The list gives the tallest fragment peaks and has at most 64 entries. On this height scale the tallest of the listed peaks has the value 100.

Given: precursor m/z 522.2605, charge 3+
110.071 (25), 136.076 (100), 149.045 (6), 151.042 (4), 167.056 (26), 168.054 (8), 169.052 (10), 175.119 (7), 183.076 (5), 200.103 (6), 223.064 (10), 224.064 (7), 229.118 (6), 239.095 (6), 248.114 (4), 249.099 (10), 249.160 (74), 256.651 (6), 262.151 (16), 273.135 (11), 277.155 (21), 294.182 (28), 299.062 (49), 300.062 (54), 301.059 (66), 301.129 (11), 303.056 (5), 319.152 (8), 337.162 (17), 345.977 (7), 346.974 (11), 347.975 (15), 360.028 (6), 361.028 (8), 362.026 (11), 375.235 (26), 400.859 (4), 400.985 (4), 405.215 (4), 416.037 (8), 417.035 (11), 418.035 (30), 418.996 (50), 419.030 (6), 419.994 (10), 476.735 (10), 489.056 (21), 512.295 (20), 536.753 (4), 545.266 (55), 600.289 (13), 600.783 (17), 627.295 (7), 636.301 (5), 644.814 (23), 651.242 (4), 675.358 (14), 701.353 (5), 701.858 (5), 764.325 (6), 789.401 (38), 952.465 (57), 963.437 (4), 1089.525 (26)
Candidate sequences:
#1 YLAQHYNYHLSR (prob. 0.99)
Mods: none
Elemental formula: C72H101N21O19
Matched intensity: 53%
Bond coverage: 10 of 11
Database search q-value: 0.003
Specificity: one end was not made by the enzyme
Order not fixed by the main ion series: A3-Q4
Peaks accounted for: y1 +R 175.119 | y2 +S 262.151 | y3 +L 375.235 | y4 +H 512.295 | y4²⁺ 256.651 | y5 +Y 675.358 | y6 +N 789.401 | y7 +Y 952.465 | y7²⁺ 476.735 | y8 +H 1089.525 | y8²⁺ 545.266 | y10²⁺ +AQ 644.814 | y11²⁺ +L 701.353 | b2 +YL 277.155 | y8-NH3²⁺ 536.753 | y9-H2O²⁺ 600.289 | y9-NH3²⁺ 600.783 | y10-NH3²⁺ 636.301 | a2 249.160 | AQ internal 200.103 | HY-CO internal 273.135 | HY internal 301.129 | AQH internal 337.162 | imm H 110.071 | imm Y 136.076 | y11²⁺ 13C 701.858

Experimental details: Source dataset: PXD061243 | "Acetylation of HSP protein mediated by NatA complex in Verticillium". The analysed material came from Verticillium dahliae. The study asks which proteins interact with the NatA N-terminal acetyltransferase complex in the fungal plant pathogen Verticillium dahliae and whether Hsp80 is acetylated by it. Tagged Nat1 (GFP) and Hsp80 (Flag) were immunoprecipitated from mycelia and the pulled-down proteins were identified by LC-MS/MS. Experimental condition: strain: Vd592; material: mycelium. Protein cleavage by trypsin. Which instrument and fragmentation? Q Exactive and HCD.